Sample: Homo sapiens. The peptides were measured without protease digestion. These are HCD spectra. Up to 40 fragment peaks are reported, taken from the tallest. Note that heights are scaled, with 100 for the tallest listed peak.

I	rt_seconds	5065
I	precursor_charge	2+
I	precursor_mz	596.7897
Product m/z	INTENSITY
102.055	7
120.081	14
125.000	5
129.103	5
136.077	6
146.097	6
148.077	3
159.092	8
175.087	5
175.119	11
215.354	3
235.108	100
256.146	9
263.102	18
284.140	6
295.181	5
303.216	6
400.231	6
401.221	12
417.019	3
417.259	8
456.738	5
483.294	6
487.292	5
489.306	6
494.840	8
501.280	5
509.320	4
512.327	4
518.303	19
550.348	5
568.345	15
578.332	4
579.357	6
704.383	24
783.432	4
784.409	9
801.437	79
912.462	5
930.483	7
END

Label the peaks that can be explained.
102.055 [immonium E], 120.081 [immonium F], 159.092 [immonium W], 175.119 [y1], 235.108 [a2], 256.146 [int PW-CO], 263.102 [b2], 284.140 [int PW], 303.216 [y2], 400.231 [y3-NH3], 401.221 [y6 2+], 417.259 [y3], 456.738 [y7-H2O 2+], 501.280 [y4-NH3], 518.303 [y4], 704.383 [y5], 783.432 [y6-H2O], 784.409 [y6-NH3], 801.437 [y6], 912.462 [y7-H2O], 930.483 [y7]

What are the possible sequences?
DFEPWTNKR - near certain

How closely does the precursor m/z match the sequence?
Theoretical m/z 596.7909; mass error -2.0 ppm.

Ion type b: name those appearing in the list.
b2.

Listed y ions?
y1, y2, y3, y4, y5, y6 and y7.